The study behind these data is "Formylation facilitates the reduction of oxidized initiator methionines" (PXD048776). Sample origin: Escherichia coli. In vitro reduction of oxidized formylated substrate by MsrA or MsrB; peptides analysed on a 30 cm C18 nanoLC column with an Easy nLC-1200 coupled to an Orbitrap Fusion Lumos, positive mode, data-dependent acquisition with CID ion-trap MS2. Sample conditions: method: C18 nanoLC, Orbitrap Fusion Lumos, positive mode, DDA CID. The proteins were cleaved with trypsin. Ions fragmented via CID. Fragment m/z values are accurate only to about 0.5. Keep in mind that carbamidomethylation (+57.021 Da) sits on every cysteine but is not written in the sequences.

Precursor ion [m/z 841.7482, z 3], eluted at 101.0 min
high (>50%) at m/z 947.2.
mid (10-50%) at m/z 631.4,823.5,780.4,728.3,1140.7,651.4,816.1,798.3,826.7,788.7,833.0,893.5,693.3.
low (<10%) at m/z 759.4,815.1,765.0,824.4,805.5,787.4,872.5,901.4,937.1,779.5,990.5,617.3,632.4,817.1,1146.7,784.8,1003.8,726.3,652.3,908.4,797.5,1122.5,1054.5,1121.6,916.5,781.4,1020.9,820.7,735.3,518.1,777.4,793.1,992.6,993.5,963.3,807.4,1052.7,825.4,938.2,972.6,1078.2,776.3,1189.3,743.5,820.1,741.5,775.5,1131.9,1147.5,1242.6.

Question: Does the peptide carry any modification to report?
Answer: Affirmative: oxidation on M1 and oxidation on M10.

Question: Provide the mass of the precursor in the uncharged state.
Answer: 2522.223 Da, which is the difference m/z − 1.00728 multiplied by 3.

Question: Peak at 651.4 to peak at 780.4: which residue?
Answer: The spacing comes out at 129.0. That corresponds to glutamate (E), residue mass 129.0.

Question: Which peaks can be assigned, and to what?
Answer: 631.4 (b5), 632.4 (b5 iso1), 651.4 (y5), 728.3 (b6), 741.5 (y12²⁺), 780.4 (y6), 781.4 (y6 iso1), 805.5 (y13²⁺), 816.1 (b13²⁺), 893.5 (y7), 947.2 (y15²⁺), 992.6 (y8), 1121.6 (y9), 1140.7 (b18²⁺)

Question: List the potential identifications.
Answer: M[+15.9949]EQILPWQNM[+15.9949]VEVIEPFYPK
Certainty: 99%
Other candidates: none in contention

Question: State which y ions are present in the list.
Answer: y5, y6, y7, y8, y9, y12, y13 and y15.

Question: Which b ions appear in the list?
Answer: b5, b6, b13 and b18.

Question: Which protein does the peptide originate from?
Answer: Transposase InsH for insertion sequence element IS5A (insH1, P0CE49), residues 28 to 47; it is shared, with other genes numbering 1.

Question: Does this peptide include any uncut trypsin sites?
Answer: Missed cleavages: none.